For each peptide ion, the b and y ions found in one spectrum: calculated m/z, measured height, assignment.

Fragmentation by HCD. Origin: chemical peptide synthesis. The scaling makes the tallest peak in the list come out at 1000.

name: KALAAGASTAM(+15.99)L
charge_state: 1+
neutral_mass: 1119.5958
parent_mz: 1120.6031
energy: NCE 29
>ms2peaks
mz=279.137, height=189, ann=y2
mz=313.223, height=54, ann=b3
mz=350.174, height=127, ann=y3
mz=384.261, height=151, ann=b4
mz=451.222, height=85, ann=y4
mz=455.298, height=499, ann=b5
mz=512.319, height=283, ann=b6
mz=538.254, height=118, ann=y5
mz=583.356, height=965, ann=b7
mz=666.313, height=229, ann=y7
mz=670.388, height=575, ann=b8
mz=737.350, height=266, ann=y8
mz=771.436, height=584, ann=b9
mz=808.387, height=153, ann=y9
mz=842.473, height=1000, ann=b10
mz=921.471, height=133, ann=y10
mz=989.508, height=432, ann=b11
mz=992.508, height=50, ann=y11
END

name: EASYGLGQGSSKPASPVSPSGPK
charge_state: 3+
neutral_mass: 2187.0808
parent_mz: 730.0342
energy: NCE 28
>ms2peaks
mz=147.113, height=5, ann=y1
mz=201.087, height=153, ann=b2
mz=243.140, height=5, ann=y5++
mz=244.166, height=29, ann=y2
mz=288.119, height=130, ann=b3
mz=301.187, height=17, ann=y3
mz=384.716, height=135, ann=y8++
mz=388.219, height=6, ann=y4
mz=428.232, height=44, ann=y9++
mz=451.182, height=14, ann=b4
mz=485.272, height=81, ann=y5
mz=508.204, height=32, ann=b5
mz=512.277, height=155, ann=y11++
mz=572.304, height=87, ann=y6
mz=576.325, height=38, ann=y12++
mz=619.841, height=38, ann=y13++
mz=621.288, height=30, ann=b6
mz=663.357, height=95, ann=y14++
mz=671.372, height=28, ann=y7
mz=678.309, height=13, ann=b7
mz=691.867, height=325, ann=y15++
mz=710.839, height=5, ann=b15++
mz=755.897, height=114, ann=y16++
mz=768.425, height=243, ann=y8
mz=784.407, height=1000, ann=y17++
mz=806.368, height=16, ann=b8
mz=840.949, height=233, ann=y18++
mz=855.457, height=105, ann=y9
mz=863.389, height=5, ann=b9
mz=869.460, height=802, ann=y19++
mz=900.942, height=10, ann=b19++
mz=926.494, height=38, ann=y10
mz=950.992, height=212, ann=y20++
mz=994.508, height=310, ann=y21++
mz=1021.495, height=6, ann=b22++
mz=1023.547, height=328, ann=y11
mz=1030.026, height=24, ann=y22++
mz=1037.453, height=8, ann=b11
mz=1151.642, height=10, ann=y12
mz=1165.548, height=7, ann=b12
mz=1238.674, height=10, ann=y13
mz=1382.727, height=14, ann=y15
mz=1420.670, height=5, ann=b15
END

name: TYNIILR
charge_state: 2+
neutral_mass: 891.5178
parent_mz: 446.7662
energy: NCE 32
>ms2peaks
mz=175.119, height=145, ann=y1
mz=265.118, height=124, ann=b2
mz=288.203, height=83, ann=y2
mz=379.161, height=52, ann=b3
mz=396.242, height=2, ann=y6++
mz=401.287, height=208, ann=y3
mz=492.245, height=7, ann=b4
mz=514.371, height=202, ann=y4
mz=628.414, height=1000, ann=y5
mz=791.477, height=81, ann=y6
END

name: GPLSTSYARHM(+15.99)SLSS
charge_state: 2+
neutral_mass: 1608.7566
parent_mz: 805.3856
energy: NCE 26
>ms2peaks
mz=155.081, height=212, ann=b2
mz=268.166, height=198, ann=b3
mz=355.198, height=128, ann=b4
mz=456.245, height=63, ann=b5
mz=540.233, height=69, ann=y5
mz=609.290, height=425, ann=b11++
mz=628.290, height=103, ann=y11++
mz=652.806, height=442, ann=b12++
mz=671.806, height=426, ann=y12++
mz=709.348, height=1000, ann=b13++
mz=752.864, height=828, ann=b14++
mz=776.875, height=120, ann=y14++
mz=777.378, height=94, ann=b8
mz=833.393, height=139, ann=y7
mz=904.431, height=202, ann=y8
mz=933.479, height=185, ann=b9
mz=1067.494, height=214, ann=y9
mz=1070.538, height=180, ann=b10
mz=1154.526, height=286, ann=y10
mz=1255.574, height=148, ann=y11
mz=1342.606, height=249, ann=y12
END

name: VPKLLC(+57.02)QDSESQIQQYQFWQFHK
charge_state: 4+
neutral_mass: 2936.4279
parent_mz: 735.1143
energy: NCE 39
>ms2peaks
mz=147.113, height=350, ann=y1
mz=187.104, height=93, ann=y4+++
mz=197.128, height=430, ann=b2
mz=284.172, height=1000, ann=y2
mz=325.223, height=112, ann=b3
mz=431.240, height=596, ann=y3
mz=438.307, height=337, ann=b4
mz=551.392, height=281, ann=b5
mz=559.299, height=401, ann=y4
mz=745.378, height=590, ann=y5
mz=839.481, height=82, ann=b7
mz=892.446, height=469, ann=y6
mz=954.508, height=110, ann=b8
mz=1020.505, height=218, ann=y7
mz=1041.540, height=79, ann=b9
mz=1183.568, height=282, ann=y8
mz=1257.614, height=79, ann=b11
mz=1311.627, height=105, ann=y9
mz=1385.673, height=71, ann=b12
mz=1439.686, height=63, ann=y10
mz=1552.770, height=66, ann=y11
END

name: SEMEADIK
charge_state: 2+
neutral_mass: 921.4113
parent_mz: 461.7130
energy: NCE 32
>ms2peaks
mz=147.113, height=257, ann=y1
mz=217.082, height=756, ann=b2
mz=260.197, height=685, ann=y2
mz=348.122, height=31, ann=b3
mz=353.676, height=27, ann=y6++
mz=375.224, height=145, ann=y3
mz=446.261, height=314, ann=y4
mz=477.165, height=7, ann=b4
mz=575.304, height=398, ann=y5
mz=706.344, height=1000, ann=y6
mz=835.387, height=56, ann=y7
END

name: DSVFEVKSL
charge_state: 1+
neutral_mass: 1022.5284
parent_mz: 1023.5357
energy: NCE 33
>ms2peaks
mz=203.066, height=138, ann=b2
mz=219.134, height=29, ann=y2
mz=302.135, height=988, ann=b3
mz=347.229, height=1000, ann=y3
mz=446.297, height=367, ann=y4
mz=449.203, height=767, ann=b4
mz=575.340, height=104, ann=y5
mz=578.246, height=954, ann=b5
mz=677.314, height=153, ann=b6
mz=722.408, height=109, ann=y6
mz=805.409, height=17, ann=b7
mz=821.477, height=17, ann=y7
mz=892.441, height=287, ann=b8
mz=908.509, height=30, ann=y8
END

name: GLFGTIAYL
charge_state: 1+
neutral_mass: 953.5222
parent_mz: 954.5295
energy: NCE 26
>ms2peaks
mz=171.113, height=16, ann=b2
mz=295.165, height=287, ann=y2
mz=318.181, height=116, ann=b3
mz=366.202, height=105, ann=y3
mz=375.203, height=141, ann=b4
mz=476.250, height=797, ann=b5
mz=479.286, height=178, ann=y4
mz=580.334, height=51, ann=y5
mz=589.334, height=647, ann=b6
mz=637.356, height=93, ann=y6
mz=660.372, height=1000, ann=b7
mz=784.424, height=191, ann=y7
mz=823.435, height=569, ann=b8
END

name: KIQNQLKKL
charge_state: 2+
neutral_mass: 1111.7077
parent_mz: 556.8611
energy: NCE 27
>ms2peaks
mz=242.186, height=100, ann=b2
mz=260.197, height=561, ann=y2
mz=370.245, height=64, ann=b3
mz=388.292, height=93, ann=y3
mz=427.266, height=44, ann=b7++
mz=436.272, height=48, ann=y7++
mz=491.314, height=1000, ann=b8++
mz=492.814, height=76, ann=y8++
mz=501.376, height=41, ann=y4
mz=612.346, height=73, ann=b5
mz=725.430, height=258, ann=b6
mz=743.477, height=112, ann=y6
mz=853.525, height=727, ann=b7
mz=871.536, height=268, ann=y7
mz=984.620, height=182, ann=y8
END

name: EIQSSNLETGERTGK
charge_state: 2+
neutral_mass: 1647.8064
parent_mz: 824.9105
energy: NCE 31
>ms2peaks
mz=243.134, height=188, ann=b2
mz=371.193, height=228, ann=b3
mz=458.225, height=59, ann=b4
mz=461.283, height=224, ann=y4
mz=596.302, height=58, ann=y11++
mz=639.818, height=237, ann=y12++
mz=647.347, height=416, ann=y6
mz=703.847, height=617, ann=y13++
mz=748.395, height=714, ann=y7
mz=760.389, height=385, ann=y14++
mz=877.437, height=742, ann=y8
mz=990.521, height=411, ann=y9
mz=1104.564, height=483, ann=y10
mz=1191.596, height=528, ann=y11
mz=1278.628, height=1000, ann=y12
mz=1406.687, height=305, ann=y13
END

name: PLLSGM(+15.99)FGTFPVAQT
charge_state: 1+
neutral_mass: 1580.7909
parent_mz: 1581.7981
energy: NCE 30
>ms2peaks
mz=211.144, height=241, ann=b2
mz=324.228, height=219, ann=b3
mz=468.282, height=155, ann=b5
mz=515.282, height=1000, ann=y5
mz=615.317, height=336, ann=b6
mz=662.351, height=267, ann=y6
mz=762.385, height=425, ann=b7
mz=920.455, height=322, ann=b9
mz=967.488, height=152, ann=y9
mz=1067.523, height=605, ann=b10
mz=1263.644, height=183, ann=b12
END